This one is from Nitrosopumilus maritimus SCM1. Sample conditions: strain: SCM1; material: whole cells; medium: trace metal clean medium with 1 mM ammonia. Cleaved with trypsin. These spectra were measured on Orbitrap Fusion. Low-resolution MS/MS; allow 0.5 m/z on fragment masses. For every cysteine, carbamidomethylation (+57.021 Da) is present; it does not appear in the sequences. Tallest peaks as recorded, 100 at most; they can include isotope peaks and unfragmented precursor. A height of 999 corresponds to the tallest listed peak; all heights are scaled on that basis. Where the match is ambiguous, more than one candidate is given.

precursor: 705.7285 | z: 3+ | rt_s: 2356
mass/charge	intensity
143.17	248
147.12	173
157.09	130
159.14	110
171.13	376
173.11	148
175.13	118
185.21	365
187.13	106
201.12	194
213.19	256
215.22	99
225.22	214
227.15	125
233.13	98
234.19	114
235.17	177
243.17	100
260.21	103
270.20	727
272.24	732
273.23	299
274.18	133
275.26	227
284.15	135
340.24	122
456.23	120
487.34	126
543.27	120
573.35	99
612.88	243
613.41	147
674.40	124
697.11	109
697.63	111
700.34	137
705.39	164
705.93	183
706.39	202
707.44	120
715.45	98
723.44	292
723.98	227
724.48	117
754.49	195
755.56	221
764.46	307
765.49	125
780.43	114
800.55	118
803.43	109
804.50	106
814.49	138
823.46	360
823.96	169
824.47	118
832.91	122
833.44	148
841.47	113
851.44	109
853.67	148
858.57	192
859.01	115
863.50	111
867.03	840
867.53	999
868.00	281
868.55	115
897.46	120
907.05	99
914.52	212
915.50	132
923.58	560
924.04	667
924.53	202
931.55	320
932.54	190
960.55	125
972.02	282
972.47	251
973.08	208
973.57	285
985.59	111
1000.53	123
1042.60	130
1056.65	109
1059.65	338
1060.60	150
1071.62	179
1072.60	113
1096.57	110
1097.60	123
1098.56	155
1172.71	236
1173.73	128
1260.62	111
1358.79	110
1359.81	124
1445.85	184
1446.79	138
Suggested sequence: GLVISSISDAIQNNSELVKK - 0.99
Calculated monoisotopic mass: 2114.1583 Da
Explained intensity: 31%
Bonds covered: 12 of 19
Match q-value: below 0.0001
Measured neutral mass: 2114.164 Da
Stretches of unproven order: G1-L2, S6-I7, D9-A10, N13-E16, L17-V18
Ion assignments: 147.12 -> y1 | 275.26 -> y2 | 487.34 -> y4 | 931.55 -> y8 | 1059.65 -> y9 | 1172.71 -> y10 | 1358.79 -> y12 | 1445.85 -> y13 | 723.44 -> y13++ | 823.46 -> y15++ | 867.03 -> y16++ | 923.58 -> y17++ | 171.13 -> b2 | 270.20 -> b3 | 1056.65 -> b11 | 1042.60 -> y9-NH3 | 143.17 -> a2 | 914.52 -> y8-NH3 or y17-H2O++ | 932.54 -> y8 isotope | 1060.60 -> y9 isotope | 1173.73 -> y10 isotope | 1446.79 -> y13 isotope